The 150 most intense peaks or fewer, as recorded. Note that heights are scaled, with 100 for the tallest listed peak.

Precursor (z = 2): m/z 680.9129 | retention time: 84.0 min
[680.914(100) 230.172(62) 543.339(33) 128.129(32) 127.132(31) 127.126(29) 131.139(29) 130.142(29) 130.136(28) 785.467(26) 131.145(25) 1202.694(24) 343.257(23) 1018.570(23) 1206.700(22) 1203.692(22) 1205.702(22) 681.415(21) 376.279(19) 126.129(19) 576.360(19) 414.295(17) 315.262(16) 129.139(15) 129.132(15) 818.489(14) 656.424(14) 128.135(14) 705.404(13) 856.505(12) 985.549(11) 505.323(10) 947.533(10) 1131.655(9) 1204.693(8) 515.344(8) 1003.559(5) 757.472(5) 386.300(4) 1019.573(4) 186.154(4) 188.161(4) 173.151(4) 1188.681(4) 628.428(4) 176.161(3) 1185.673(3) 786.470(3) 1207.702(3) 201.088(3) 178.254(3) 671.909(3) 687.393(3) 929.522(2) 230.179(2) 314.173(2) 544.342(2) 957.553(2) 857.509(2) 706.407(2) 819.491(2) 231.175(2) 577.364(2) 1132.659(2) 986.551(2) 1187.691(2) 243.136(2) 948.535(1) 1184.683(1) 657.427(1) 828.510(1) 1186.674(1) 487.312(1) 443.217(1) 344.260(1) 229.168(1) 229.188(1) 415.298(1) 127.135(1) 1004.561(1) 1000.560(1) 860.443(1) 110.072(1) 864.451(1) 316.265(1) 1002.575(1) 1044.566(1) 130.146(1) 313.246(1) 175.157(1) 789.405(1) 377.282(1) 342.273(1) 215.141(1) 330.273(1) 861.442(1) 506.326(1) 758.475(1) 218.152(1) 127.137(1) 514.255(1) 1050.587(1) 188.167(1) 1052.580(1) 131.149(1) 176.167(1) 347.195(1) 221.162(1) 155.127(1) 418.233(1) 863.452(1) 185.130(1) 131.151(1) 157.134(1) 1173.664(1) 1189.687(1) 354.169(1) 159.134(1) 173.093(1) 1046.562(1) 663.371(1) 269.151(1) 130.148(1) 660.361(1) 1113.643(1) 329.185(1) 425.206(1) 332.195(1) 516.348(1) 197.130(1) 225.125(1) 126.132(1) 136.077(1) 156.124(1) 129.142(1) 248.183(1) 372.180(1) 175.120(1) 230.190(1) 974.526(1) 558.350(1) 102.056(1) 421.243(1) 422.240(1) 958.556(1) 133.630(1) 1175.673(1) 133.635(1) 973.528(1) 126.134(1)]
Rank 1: (tmt)-LAELEAEK(tmt), probability 99%
PTMs: a TMT 6/10/11-plex tag on the N-terminus and a TMT 6/10/11-plex tag on K8
Chemical formula: C55[13C]8H107N11[15N]2O19
Theoretical neutral mass: 1359.8015 Da
Precursor mass error: +7.1 ppm
Matched intensity: 81%
Bonds covered: 7 of 7
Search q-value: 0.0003
Protein: Helicase domain protein (Dhaf_0637, B8FV56)
Location: 991-998
Species: Desulfitobacterium hafniense
Stretches of unproven order: none
Explained peaks:
* 102.056 = imm. E
* 126.129 = tag reporter
* 126.132 = tag reporter
* 126.134 = tag reporter
* 127.126 = tag reporter
* 127.132 = tag reporter
* 127.135 = tag reporter
* 127.137 = tag reporter
* 128.129 = tag reporter
* 128.135 = tag reporter
* 129.132 = tag reporter
* 129.139 = tag reporter
* 129.142 = tag reporter
* 130.136 = tag reporter
* 130.142 = tag reporter
* 130.146 = tag reporter
* 130.148 = tag reporter
* 131.139 = tag reporter
* 131.145 = tag reporter
* 131.149 = tag reporter
* 131.151 = tag reporter
* 173.093 = AE-CO internal
* 201.088 = AE internal
* 215.141 = EL-CO internal
* 225.125 = EL-H2O internal
* 230.172 = intact tag
* 231.175 = intact tag iso1
* 243.136 = EL internal
* 314.173 = AEL internal
* 315.262 = a1
* 316.265 = a1 iso1
* 343.257 = b1
* 344.260 = b1 iso1
* 354.169 = ELE-H2O internal
* 372.180 = ELE internal
* 376.279 = y1
* 377.282 = y1 iso1
* 386.300 = a2
* 414.295 = b2
* 415.298 = b2 iso1
* 443.217 = AELE internal
* 487.312 = y2-H2O
* 505.323 = y2
* 506.326 = y2 iso1
* 515.344 = a3
* 516.348 = a3 iso1
* 543.339 = b3
* 544.342 = b3 iso1
* 558.350 = y3-H2O
* 576.360 = y3
* 577.364 = y3 iso1
* 628.428 = a4
* 656.424 = b4
* 657.427 = b4 iso1
* 671.909 = prec-H2O²⁺
* 680.914 = prec²⁺
* 681.415 = prec²⁺ iso1
* 687.393 = y4-H2O
* 705.404 = y4
* 706.407 = y4 iso1
* 757.472 = a5
* 758.475 = a5 iso1
* 785.467 = b5
* 786.470 = b5 iso1
* 818.489 = y5
* 819.491 = y5 iso1
* 828.510 = a6
* 856.505 = b6
* 857.509 = b6 iso1
* 929.522 = y6-H2O
* 947.533 = y6
* 948.535 = y6 iso1
* 957.553 = a7
* 958.556 = a7 iso1
* 985.549 = b7
* 986.551 = b7 iso1
* 1000.560 = y7-H2O
* 1018.570 = y7
* 1019.573 = y7 iso1

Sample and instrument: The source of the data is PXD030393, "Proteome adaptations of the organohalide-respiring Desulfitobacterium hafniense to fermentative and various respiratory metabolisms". The sample material stems from Desulfitobacterium hafniense DCB-2. Proteins were digested with trypsin. The spectra come from Orbitrap Fusion Lumos, and fragmentation was by HCD.